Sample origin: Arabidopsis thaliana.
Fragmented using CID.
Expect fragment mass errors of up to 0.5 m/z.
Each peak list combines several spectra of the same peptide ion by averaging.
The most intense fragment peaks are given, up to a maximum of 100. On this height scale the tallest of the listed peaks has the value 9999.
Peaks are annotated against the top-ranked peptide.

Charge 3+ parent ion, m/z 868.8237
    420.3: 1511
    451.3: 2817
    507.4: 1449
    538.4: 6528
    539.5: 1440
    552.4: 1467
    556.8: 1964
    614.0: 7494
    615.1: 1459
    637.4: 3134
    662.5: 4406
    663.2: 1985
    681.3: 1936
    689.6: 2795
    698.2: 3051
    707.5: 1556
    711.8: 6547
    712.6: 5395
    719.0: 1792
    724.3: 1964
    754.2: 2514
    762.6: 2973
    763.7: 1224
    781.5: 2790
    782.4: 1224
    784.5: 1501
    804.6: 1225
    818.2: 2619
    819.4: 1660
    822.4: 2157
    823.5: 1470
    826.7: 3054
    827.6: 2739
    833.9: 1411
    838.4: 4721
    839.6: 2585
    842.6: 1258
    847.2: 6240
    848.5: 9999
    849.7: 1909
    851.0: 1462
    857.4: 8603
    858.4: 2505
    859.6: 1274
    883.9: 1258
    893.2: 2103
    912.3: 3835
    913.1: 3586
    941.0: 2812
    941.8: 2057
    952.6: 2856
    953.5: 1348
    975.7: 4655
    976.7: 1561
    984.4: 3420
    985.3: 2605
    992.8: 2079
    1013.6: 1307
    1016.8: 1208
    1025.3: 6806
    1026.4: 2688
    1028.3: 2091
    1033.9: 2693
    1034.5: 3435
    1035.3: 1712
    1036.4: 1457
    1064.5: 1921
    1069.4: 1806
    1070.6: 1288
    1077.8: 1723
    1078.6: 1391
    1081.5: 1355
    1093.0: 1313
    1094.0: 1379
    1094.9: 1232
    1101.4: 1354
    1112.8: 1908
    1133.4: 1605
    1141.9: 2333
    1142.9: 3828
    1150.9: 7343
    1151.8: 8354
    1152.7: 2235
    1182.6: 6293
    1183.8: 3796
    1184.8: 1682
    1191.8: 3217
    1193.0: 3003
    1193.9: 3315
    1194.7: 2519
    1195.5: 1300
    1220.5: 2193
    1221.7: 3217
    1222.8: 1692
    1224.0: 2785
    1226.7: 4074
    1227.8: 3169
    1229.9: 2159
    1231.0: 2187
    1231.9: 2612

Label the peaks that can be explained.
451.3 is y1; 538.4 is y2; 637.4 is y3; 724.3 is y4; 781.5 is y5; 838.4 is y6; 952.6 is y7; 1081.5 is y8; 1182.6 is y9; 1101.4 is y18++; 1013.6 is b6; 507.4 is b6++; 556.8 is b7++; 1226.7 is b8; 614.0 is b8++; 662.5 is b9++; 711.8 is b10++; 762.6 is b11++; 912.3 is b14++; 941.0 is b15++; 984.4 is b16++; 1034.5 is b17++; 1077.8 is b18++; 539.5 is y2 M+1; 782.4 is y5 M+1; 953.5 is y7 M+1; 1183.8 is y9 M+1; 1227.8 is b8 M+1

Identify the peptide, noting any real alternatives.
[+304.2054]-VERPQVVNPVTENGGSVSK[+304.2054]
How sure: 99%
Also possible: none close

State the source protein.
Protein CLMP1 (CLMP1, O48802), residues 231 to 249.

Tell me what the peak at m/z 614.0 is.
That peak, m/z 614.0, is b8++: the first 8 residues (VERPQVVN), charge 2+.